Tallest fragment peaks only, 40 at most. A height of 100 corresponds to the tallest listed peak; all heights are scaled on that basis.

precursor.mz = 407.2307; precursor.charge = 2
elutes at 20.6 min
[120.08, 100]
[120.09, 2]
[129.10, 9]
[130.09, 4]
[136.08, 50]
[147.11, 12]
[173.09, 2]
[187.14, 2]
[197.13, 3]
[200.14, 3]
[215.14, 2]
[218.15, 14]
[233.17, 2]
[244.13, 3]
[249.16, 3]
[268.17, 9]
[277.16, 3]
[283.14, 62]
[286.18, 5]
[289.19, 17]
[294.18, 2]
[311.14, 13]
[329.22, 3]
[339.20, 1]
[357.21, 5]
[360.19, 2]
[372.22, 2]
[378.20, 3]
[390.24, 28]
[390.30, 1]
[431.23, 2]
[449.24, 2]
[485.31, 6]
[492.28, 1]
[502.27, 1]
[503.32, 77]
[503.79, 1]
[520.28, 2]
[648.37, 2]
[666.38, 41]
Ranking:
1. FYLTAAK (0.99)
Modifications: none | Molecular formula: C40H60N8O10 | Monoisotopic mass: 812.4432 Da | Explained intensity: 96% | Cleavages seen: 6 of 6 | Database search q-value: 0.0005 | Protein's organism: Methanococcus maripaludis | Order not fixed by the main ion series: none
Peak annotations:
120.08 → imm(F)
129.10 → y1-H2O
130.09 → y1-NH3
136.08 → imm(Y)
147.11 → y1
173.09 → internal-TA
187.14 → internal-LT-CO
197.13 → internal-LT-H2O
200.14 → y2-H2O
215.14 → internal-LT
218.15 → y2
244.13 → internal-TAA
249.16 → internal-YL-CO
268.17 → internal-LTA-H2O
277.16 → internal-YL
283.14 → a2
286.18 → internal-LTA
289.19 → y3
311.14 → b2
357.21 → internal-LTAA
360.19 → internal-YLT-H2O
372.22 → y4-H2O
378.20 → internal-YLT
390.24 → y4
449.24 → internal-YLTA
485.31 → y5-H2O
503.32 → y5
648.37 → y6-H2O
666.38 → y6

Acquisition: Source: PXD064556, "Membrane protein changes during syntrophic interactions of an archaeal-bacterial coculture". Species listed for the study: Nitratidesulfovibrio vulgaris str. Hildenborough and Methanococcus maripaludis S2. Stationary-phase cells pelleted, washed, sonicated in Tris; 100 µg protein reduced, alkylated and trypsin-digested by protein aggregation capture; peptides analysed by EASY nanoLC1000 with Orbitrap Exploris 480 MS/MS, label-free. The sample: treatment: monoculture; material: whole cells; medium: CCMA medium, anaerobic, 37 °C; time: stationary phase. enzyme=trypsin. Spectra were recorded on Orbitrap Exploris 480 using HCD fragmentation.